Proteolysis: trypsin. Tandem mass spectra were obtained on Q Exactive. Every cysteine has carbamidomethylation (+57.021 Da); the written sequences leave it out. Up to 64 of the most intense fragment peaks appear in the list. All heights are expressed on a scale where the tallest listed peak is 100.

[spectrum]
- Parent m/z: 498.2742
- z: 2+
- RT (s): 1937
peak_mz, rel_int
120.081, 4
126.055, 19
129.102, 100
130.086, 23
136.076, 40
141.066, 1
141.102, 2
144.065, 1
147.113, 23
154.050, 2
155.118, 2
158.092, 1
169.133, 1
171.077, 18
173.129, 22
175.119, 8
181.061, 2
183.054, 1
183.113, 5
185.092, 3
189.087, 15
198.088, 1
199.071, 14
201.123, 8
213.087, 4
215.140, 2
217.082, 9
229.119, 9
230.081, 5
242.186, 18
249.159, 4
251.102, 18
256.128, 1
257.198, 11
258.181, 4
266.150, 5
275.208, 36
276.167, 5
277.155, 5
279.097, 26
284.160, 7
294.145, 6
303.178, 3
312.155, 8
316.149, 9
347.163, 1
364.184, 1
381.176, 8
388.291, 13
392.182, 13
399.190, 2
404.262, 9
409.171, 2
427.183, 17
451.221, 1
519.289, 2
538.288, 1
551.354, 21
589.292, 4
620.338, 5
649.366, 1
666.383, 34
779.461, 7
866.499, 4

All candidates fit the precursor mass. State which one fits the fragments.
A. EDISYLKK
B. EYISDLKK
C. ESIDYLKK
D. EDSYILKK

Answer: C (ESIDYLKK). b and y ions with a match: 5 for A, 4 for B, 8 for C and 4 for D.

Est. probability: 0.99
Fragment annotation:
129.102: y(1)-H2O
136.076: imm Y
275.208: y(2)
666.383: y(5)
279.097: int. DY
147.113: y(1)
130.086: y(1)-NH3
173.129: int. SI-CO
551.354: y(4)
251.102: int. DY-CO
242.186: int. LK
427.183: b(4)-H2O
189.087: a(2)
199.071: b(2)-H2O
392.182: int. IDY
388.291: y(3)
257.198: y(2)-H2O
217.082: b(2)
229.119: int. ID
316.149: int. SID
312.155: b(3)-H2O
201.123: int. SI
779.461: y(6)
277.155: int. YL
183.113: int. SI-H2O
258.181: y(2)-NH3
866.499: y(7)
249.159: int. YL-CO